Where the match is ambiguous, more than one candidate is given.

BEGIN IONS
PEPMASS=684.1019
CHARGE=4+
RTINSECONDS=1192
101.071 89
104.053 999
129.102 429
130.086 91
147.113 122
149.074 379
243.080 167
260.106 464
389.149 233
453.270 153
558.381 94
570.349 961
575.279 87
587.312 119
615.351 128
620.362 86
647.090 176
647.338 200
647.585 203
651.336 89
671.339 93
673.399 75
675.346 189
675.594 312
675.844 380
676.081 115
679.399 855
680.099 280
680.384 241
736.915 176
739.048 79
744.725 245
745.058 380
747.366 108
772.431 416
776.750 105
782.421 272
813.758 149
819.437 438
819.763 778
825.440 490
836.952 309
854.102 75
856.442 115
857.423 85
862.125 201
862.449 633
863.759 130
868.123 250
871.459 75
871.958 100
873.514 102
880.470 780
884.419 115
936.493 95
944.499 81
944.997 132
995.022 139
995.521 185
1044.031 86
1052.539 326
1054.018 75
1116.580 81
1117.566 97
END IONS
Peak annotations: 147.113 is y1, 673.399 is y6, 873.514 is y8, 679.399 is y12 2+, 453.270 is y12 3+, 736.915 is y13 2+, 772.431 is y14 2+, 836.952 is y15 2+, 880.470 is y16 2+, 587.312 is y16 3+, 944.499 is y17 2+, 995.022 is y18 2+, 1052.539 is y19 2+, 1116.580 is y20 2+, 744.725 is y20 3+, 782.421 is y21 3+, 825.440 is y22 3+, 868.123 is y23 3+, 260.106 is b2, 389.149 is b3, 129.102 is y1-H2O, 130.086 is y1-NH3, 620.362 is y11-NH3 2+, 871.459 is y16-H2O 2+, 871.958 is y16-NH3 2+, 1044.031 is y19-NH3 2+, 243.080 is b2-NH3, 101.071 is imm(Q), 104.053 is imm(M), 745.058 is y20 3+ isotope, 944.997 is y17 2+ isotope, 995.521 is y18 2+ isotope
Rank 1: MQELKDTQSEADTRNISIDRVGVK, confident
Calculated monoisotopic mass: 2732.3763 Da | Precursor mass error: +0.8 ppm | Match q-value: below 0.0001 | Organism: Akkermansia muciniphila

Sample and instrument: This sample is of Akkermansia muciniphila ATCC BAA-835 origin. Recorded for this sample: strain: MucT (ATCC BAA-835); material: cells; medium: basal medium; treatment: vehicle control; time: 21 h. Peptides were generated by digestion with trypsin. The instrument was Orbitrap Exploris 480, and the fragmentation method was HCD.